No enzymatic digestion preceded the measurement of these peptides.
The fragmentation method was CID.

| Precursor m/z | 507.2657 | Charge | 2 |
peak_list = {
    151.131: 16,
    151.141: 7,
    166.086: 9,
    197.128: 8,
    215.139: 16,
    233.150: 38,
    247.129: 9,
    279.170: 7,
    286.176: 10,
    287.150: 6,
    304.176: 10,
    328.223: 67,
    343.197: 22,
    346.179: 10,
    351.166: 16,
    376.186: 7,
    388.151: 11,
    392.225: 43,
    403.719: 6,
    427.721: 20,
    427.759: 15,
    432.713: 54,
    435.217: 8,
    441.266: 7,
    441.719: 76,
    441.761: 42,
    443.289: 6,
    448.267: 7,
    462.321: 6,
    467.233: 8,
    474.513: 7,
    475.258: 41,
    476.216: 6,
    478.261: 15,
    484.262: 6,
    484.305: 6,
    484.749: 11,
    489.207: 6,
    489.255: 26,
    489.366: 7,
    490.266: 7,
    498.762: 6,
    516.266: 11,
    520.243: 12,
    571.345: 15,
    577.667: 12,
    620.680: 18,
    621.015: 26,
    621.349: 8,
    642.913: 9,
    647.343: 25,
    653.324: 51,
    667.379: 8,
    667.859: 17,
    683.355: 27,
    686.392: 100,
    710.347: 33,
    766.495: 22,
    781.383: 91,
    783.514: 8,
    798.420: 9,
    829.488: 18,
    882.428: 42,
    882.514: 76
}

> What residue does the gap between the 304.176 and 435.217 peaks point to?
The peaks are 131.041 apart, matching methionine (M) with residue mass 131.040.

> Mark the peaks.
y2 at 233.150 | b2 at 304.176 | b3 at 435.217 | b5 at 653.324 | b6 at 710.347 | b7 at 781.383 | b8 at 882.428 | b8^2 at 441.719 | y2-H2O at 215.139 | y3-H2O at 286.176 | y4-H2O at 343.197 | y5-H2O at 490.266 | b2-NH3 at 287.150 | b8-H2O^2 at 432.713

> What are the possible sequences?
FRMAFGATL
Conf.: 99%
Other possibilities: none

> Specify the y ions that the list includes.
y2.

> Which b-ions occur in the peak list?
b2, b3, b5, b6, b7 and b8.

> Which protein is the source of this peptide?
Protein transport protein Sec23B (SEC23B, Q15437), residues 400 to 408.